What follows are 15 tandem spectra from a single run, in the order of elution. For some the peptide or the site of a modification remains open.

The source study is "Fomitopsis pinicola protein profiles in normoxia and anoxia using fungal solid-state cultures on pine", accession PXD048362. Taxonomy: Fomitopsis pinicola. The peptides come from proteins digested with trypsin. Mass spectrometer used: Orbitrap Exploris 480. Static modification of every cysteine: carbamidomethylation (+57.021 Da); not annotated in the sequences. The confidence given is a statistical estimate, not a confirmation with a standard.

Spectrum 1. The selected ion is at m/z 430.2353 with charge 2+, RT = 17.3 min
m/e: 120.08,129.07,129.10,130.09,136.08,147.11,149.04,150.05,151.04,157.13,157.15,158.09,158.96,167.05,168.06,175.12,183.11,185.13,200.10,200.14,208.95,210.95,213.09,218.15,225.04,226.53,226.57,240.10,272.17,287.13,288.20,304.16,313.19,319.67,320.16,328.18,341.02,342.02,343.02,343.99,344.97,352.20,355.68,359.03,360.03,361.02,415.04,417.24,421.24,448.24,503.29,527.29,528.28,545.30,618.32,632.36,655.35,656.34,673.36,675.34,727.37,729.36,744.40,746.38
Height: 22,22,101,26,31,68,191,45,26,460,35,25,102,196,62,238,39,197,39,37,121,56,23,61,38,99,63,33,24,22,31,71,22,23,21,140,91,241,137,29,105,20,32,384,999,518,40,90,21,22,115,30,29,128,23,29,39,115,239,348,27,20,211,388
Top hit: IAGDNTLR
Probability: 0.95
Alternative assignments: nothing close
Peaks accounted for: 157.13 (a2), 158.09 (y1-NH3), 175.12 (y1), 185.13 (b2), 288.20 (y2), 503.29 (y4), 618.32 (y5), 675.34 (y6), 746.38 (y7)
Looks chimeric with: LAQQLER/2 at m/z 429.25, with 304.16 (y2), 313.19 (b3), 417.24 (y3), 545.30 (y4), 673.36 (y5), 744.40 (y6)

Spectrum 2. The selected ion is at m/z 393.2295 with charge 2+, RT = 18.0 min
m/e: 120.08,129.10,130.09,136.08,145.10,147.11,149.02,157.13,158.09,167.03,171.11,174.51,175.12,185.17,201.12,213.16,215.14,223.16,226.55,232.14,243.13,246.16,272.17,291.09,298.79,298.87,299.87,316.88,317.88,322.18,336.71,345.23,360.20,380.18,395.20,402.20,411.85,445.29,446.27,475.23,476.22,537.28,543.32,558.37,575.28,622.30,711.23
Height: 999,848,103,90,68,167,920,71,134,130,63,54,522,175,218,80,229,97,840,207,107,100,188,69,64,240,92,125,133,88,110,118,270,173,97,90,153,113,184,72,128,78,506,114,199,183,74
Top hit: ELPGNKK
Probability: 0.50
Alternative assignments: ELPTVAR (0.10); none of these (0.40)
More than one peptide fits the precursor and some of the fragments.
Peaks accounted for, taking the likeliest candidate: 129.10 (y1-H2O), 130.09 (y1-NH3), 147.11 (y1), 215.14 (a2), 243.13 (b2), 272.17 (y5^2), 446.27 (y4), 543.32 (y5)

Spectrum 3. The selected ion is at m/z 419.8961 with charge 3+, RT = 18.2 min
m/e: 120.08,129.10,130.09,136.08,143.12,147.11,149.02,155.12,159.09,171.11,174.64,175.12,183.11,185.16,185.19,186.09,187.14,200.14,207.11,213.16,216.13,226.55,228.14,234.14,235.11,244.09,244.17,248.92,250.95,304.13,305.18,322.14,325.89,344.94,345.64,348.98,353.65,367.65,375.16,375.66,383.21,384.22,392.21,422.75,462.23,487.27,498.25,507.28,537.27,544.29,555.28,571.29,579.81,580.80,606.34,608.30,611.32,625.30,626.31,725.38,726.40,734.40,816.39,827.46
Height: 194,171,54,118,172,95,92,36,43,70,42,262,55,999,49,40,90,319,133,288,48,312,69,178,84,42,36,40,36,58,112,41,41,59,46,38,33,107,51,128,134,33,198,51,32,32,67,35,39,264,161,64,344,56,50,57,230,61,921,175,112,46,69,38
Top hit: VANETMARPIR
Probability: 0.90
Alternative assignments: nothing close
Peaks accounted for: 143.12 (a2), 171.11 (b2), 175.12 (y1), 422.75 (y7^2), 487.27 (y8^2), 544.29 (y9^2), 579.81 (y10^2), 827.46 (y7-NH3)
Looks chimeric with: LVAYSASK/2 at m/z 419.74, with 147.11 (y1), 213.16 (b2), 234.14 (y2), 305.18 (y3), 392.21 (y4), 555.28 (y5), 626.31 (y6), 725.38 (y7)

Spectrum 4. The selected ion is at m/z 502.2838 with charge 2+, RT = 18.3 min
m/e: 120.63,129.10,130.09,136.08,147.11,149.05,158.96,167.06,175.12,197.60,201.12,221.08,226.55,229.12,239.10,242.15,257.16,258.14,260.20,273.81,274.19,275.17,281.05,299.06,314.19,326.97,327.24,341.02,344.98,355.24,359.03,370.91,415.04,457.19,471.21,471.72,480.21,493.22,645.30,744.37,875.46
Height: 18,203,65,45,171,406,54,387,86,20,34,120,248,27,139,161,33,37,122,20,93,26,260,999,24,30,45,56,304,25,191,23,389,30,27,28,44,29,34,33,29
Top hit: KGQMEAVLK
Probability: 0.90
Alternative assignments: nothing close
Peaks accounted for: 129.10 (y1-H2O), 130.09 (y1-NH3), 147.11 (y1), 260.20 (y2), 645.30 (b6), 744.37 (b7)

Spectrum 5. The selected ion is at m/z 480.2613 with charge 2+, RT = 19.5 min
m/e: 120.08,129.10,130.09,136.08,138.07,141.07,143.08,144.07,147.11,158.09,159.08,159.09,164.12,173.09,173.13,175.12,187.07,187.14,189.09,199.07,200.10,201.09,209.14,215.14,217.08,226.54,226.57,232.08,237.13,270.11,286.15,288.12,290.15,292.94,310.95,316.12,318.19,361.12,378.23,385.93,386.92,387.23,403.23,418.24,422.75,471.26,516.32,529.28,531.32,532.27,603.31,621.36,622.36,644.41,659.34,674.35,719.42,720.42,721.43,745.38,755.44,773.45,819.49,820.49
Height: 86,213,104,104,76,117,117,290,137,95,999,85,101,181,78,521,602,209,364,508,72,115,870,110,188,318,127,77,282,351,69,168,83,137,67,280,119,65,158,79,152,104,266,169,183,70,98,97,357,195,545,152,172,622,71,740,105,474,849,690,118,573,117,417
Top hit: DAELLRDK
Probability: 0.95
Alternative assignments: nothing close
Peaks accounted for: 129.10 (y1-H2O), 130.09 (y1-NH3), 147.11 (y1), 159.08 (a2), 187.07 (b2), 288.12 (a3), 316.12 (b3), 378.23 (y6-H2O^2), 387.23 (y6^2), 418.24 (y3), 422.75 (y7^2), 471.26 (precursor-H2O^2), 531.32 (y4), 644.41 (y5), 755.44 (y6-H2O), 773.45 (y6)
Looks chimeric with: DTAAAEIDR/2 at m/z 481.23, with 175.12 (y1), 217.08 (b2), 290.15 (y2), 403.23 (y3), 532.27 (y4), 603.31 (y5), 674.35 (y6), 745.38 (y7)

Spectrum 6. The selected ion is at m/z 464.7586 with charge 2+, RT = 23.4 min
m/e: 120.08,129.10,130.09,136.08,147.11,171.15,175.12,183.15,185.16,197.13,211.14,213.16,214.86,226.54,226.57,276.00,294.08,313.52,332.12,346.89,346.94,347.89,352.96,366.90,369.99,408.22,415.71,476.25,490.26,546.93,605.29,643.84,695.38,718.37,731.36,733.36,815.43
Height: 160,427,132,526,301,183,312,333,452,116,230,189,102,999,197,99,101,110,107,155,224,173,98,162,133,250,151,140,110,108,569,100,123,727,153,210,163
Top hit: IPIETAER
Probability: 0.90
Alternative assignments: nothing close
Peaks accounted for: 175.12 (y1), 183.15 (a2), 211.14 (b2), 408.22 (y7^2), 476.25 (y4), 605.29 (y5), 718.37 (y6), 815.43 (y7)

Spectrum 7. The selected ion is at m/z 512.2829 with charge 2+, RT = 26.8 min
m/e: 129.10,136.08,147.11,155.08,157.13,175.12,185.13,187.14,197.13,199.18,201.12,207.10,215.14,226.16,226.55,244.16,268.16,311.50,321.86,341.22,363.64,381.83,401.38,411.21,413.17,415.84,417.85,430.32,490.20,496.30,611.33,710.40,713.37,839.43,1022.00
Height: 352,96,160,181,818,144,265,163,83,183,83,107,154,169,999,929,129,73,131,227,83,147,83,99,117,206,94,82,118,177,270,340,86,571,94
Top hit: AIEVDAHLR
Probability: 0.95
Alternative assignments: nothing close
Peaks accounted for: 157.13 (a2), 175.12 (y1), 185.13 (b2), 411.21 (y7-H2O^2), 496.30 (y4), 611.33 (y5), 710.40 (y6), 839.43 (y7)

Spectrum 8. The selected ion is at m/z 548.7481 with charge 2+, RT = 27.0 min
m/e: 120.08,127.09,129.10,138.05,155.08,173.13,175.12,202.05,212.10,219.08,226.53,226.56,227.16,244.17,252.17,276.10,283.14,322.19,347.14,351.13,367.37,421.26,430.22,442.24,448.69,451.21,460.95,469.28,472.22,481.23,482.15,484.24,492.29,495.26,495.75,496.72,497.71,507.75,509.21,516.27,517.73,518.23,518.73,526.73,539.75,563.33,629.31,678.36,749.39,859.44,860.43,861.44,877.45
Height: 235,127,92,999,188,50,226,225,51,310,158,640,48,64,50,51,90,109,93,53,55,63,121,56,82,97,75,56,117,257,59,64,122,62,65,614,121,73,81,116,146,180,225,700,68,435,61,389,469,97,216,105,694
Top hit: unassigned
Several fragments fit a peptide of similar m/z: AM[Oxidation]QADAAVFR/2 at m/z 548.27, with 175.12 (y1), 219.08 (b2), 322.19 (y2), 347.14 (b3), 492.29 (y4), 563.33 (y5), 678.36 (y6), 749.39 (y7), 877.45 (y8)

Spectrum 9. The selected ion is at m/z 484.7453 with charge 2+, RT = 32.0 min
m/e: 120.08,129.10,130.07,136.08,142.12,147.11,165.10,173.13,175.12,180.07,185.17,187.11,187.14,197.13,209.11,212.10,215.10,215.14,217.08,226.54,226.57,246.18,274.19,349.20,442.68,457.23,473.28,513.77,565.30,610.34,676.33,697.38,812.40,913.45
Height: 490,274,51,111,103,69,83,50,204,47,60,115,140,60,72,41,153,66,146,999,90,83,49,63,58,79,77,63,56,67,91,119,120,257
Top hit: no peptide assigned
Several fragments fit a peptide of similar m/z: LTDVLTDSHAQVR/3 at m/z 485.59, with 175.12 (y1), 215.14 (b2), 274.19 (y2), 473.28 (y4), 610.34 (y5), 697.38 (y6), 812.40 (y7), 913.45 (y8)

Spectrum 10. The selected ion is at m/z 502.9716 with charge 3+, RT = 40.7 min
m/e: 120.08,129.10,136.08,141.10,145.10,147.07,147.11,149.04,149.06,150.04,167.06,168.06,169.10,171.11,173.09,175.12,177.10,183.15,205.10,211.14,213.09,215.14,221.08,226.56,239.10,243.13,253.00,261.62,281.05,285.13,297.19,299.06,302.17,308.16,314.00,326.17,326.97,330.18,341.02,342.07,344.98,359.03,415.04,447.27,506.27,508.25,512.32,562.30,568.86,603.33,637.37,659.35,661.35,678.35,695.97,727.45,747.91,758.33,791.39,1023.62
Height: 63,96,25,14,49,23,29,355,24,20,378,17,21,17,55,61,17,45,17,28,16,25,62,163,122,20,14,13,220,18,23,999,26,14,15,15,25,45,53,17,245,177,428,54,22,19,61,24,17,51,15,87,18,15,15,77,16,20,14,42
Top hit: not identified

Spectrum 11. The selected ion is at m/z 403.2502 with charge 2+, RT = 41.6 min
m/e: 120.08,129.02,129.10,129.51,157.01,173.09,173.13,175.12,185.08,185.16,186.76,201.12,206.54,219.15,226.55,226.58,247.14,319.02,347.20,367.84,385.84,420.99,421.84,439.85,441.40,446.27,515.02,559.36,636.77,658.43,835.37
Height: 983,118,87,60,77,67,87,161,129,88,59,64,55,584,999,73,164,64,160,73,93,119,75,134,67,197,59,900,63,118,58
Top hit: FVLVTAR
Probability: 0.90
Alternative assignments: nothing close
Peaks accounted for: 120.08 (imm F), 173.09 (internal TA), 173.13 (internal VT-CO), 175.12 (y1), 201.12 (internal VT), 219.15 (a2), 247.14 (b2), 347.20 (y3), 446.27 (y4), 559.36 (y5), 658.43 (y6)

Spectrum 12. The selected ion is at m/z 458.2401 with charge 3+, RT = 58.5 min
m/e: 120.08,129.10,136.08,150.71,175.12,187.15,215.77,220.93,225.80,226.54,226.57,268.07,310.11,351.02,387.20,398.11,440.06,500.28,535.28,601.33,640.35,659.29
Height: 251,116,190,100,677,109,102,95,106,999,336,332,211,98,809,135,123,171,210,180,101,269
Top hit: MSHVGFLTLPDR
Probability: 0.90
Alternative assignments: nothing close
Peaks accounted for: 120.08 (imm F), 175.12 (y1), 387.20 (y3), 500.28 (y4), 601.33 (y5), 659.29 (b6)

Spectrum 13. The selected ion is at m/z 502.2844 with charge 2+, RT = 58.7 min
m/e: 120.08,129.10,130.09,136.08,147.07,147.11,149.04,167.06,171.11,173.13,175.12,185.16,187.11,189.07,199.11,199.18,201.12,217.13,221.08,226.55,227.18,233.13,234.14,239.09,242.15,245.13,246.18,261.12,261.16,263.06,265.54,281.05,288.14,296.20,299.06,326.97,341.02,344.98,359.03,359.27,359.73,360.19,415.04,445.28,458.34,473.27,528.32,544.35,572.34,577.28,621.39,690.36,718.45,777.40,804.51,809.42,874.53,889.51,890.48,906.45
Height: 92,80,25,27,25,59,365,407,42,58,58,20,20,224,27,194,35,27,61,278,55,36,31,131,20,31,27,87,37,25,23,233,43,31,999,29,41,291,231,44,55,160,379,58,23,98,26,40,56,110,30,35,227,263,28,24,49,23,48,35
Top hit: LLSIAEMAR
Probability: 0.80
Alternative assignments: none of these (0.20)
Peaks accounted for: 175.12 (y1), 199.18 (a2), 227.18 (b2), 296.20 (b3-H2O), 577.28 (y5), 690.36 (y6), 777.40 (y7), 890.48 (y8)

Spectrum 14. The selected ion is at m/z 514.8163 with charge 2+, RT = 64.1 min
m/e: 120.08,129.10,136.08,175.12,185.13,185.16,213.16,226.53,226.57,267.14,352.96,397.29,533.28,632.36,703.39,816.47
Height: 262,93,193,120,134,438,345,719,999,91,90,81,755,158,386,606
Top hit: VIIAVPGGFR
Probability: 0.95
Alternative assignments: nothing close
Peaks accounted for: 120.08 (imm F), 175.12 (y1), 185.13 (internal IA), 185.16 (a2), 213.16 (b2), 267.14 (y5^2), 397.29 (b4), 533.28 (y5), 632.36 (y6), 703.39 (y7), 816.47 (y8)

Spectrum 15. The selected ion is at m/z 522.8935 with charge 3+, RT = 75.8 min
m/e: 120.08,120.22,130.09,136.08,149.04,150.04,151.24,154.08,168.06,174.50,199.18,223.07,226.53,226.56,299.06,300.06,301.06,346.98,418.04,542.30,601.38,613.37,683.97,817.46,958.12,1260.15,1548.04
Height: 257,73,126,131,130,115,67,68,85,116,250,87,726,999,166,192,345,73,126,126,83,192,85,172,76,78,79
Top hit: SLGCNHMTCAKCK
Probability: 0.45
Alternative assignments: none of these (0.55)
Peaks accounted for: 130.09 (y1-NH3), 154.08 (y2^2)